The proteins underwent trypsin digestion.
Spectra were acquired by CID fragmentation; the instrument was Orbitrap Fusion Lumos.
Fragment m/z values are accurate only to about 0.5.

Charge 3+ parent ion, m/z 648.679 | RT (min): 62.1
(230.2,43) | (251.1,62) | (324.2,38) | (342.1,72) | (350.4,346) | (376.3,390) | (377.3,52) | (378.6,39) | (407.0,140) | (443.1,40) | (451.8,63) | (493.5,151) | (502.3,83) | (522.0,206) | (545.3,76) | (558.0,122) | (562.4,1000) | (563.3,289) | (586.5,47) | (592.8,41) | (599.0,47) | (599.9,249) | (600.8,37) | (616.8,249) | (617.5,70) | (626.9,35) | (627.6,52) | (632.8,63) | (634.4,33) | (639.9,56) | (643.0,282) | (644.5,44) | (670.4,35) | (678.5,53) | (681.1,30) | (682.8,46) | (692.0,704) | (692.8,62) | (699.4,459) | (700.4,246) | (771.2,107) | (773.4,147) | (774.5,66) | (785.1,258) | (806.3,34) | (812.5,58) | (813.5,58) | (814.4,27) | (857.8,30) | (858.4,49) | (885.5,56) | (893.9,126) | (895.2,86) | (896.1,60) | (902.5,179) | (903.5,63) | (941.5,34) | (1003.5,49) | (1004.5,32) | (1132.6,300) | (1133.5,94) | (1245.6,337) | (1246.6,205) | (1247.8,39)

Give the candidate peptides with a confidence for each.
[TMT6plex]-SNNVEETEIHWK[TMT6plex]
Probability: 0.99

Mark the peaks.
y2 = 562.4 | b10++ = 692.0 | y3 = 699.4 | y1 = 376.3 | y3++ = 350.4 | b9 = 1245.6 | b8 = 1132.6 | y2 M+1 = 563.3 | p-H2O+++ = 643.0 | b11++ = 785.1 | y6++ = 522.0 | b9 M+1 = 1246.6 | b6 = 902.5 | b7-H2O++ = 493.5 | b5 = 773.4 | y4++ = 407.0 | b8-H2O++ = 558.0 | b8 M+1 = 1133.5 | b7++ = 502.3 | b5 M+1 = 774.5 | b6 M+1 = 903.5 | b6++ = 451.8 | y4 = 812.5 | b6-NH3 = 885.5 | y1 M+1 = 377.3 | b7 = 1003.5 | y7++ = 586.5 | b4 = 644.5 | y5 = 941.5 | b7 M+1 = 1004.5

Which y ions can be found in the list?
y1, y2, y3, y4, y5, y6 and y7.

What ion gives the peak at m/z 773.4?
That's b5 at m/z 773.4, in other words the first 5 residues (SNNVE), charge 1+.